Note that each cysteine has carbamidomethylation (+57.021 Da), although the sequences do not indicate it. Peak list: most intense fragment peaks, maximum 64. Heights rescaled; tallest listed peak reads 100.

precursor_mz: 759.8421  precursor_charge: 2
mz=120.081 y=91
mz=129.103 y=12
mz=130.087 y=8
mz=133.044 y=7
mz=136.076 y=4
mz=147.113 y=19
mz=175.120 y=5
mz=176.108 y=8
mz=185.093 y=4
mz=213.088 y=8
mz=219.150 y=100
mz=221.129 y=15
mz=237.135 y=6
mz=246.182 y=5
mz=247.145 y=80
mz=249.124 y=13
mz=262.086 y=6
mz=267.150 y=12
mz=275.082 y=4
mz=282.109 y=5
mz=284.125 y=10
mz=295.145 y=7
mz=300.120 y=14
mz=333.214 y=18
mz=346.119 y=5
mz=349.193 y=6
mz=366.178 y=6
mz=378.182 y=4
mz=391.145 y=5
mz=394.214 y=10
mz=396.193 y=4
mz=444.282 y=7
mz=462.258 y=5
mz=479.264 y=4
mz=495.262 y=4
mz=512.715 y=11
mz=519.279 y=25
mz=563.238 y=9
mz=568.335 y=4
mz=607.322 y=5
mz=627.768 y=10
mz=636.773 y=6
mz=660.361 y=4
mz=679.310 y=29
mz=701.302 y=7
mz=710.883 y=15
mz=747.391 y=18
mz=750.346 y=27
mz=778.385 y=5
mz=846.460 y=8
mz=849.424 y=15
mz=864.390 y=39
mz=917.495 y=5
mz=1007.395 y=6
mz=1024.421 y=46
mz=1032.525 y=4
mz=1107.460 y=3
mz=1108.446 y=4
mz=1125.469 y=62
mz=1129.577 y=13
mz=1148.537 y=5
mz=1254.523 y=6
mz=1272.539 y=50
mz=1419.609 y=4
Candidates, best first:
1. VFFTCNACGESVK (0.99)
Elemental formula: C65H99N17O21S2
Monoisotopic mass: 1517.6643 Da
Bonds covered: 12 of 12
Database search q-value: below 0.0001
Protein: Cell growth-regulating nucleolar protein (LYAR, Q9NX58)
Residues: 2-14
Residues whose order the peaks leave open: none
Marked peaks: 120.081: imm(F), 129.103: y1-H2O, 130.087: y1-NH3, 133.044: imm(C(cam)), 147.113: y1, 219.150: a2, 221.129: int. FT-CO, 246.182: y2, 247.145: b2, 249.124: int. FT, 262.086: int. TC, 267.150: int. FF-CO, 275.082: int. CN, 295.145: int. FF, 333.214: y3, 346.119: int. CNA, 378.182: int. FFT-H2O, 394.214: b3, 396.193: int. FFT, 462.258: y4, 495.262: b4, 512.715: y9++, 519.279: y5, 563.238: y10++, 627.768: y11-H2O++, 636.773: y11++, 679.310: y6, 701.302: y12-H2O++, 750.346: y7, 864.390: y8, 1007.395: y9-NH3, 1024.421: y9, 1107.460: y10-H2O, 1108.446: y10-NH3, 1125.469: y10, 1254.523: y11-H2O, 1272.539: y11, 1419.609: y12

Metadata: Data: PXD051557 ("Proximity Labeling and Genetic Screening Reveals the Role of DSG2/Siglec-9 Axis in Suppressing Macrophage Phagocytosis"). Biological source: Homo sapiens. Sample conditions: strain: A375 melanoma cell line; material: cells; extract: streptavidin enrichment of biotinylated proteins. Enzyme used for proteolysis: trypsin. Fragmentation by HCD; spectra measured on Q Exactive.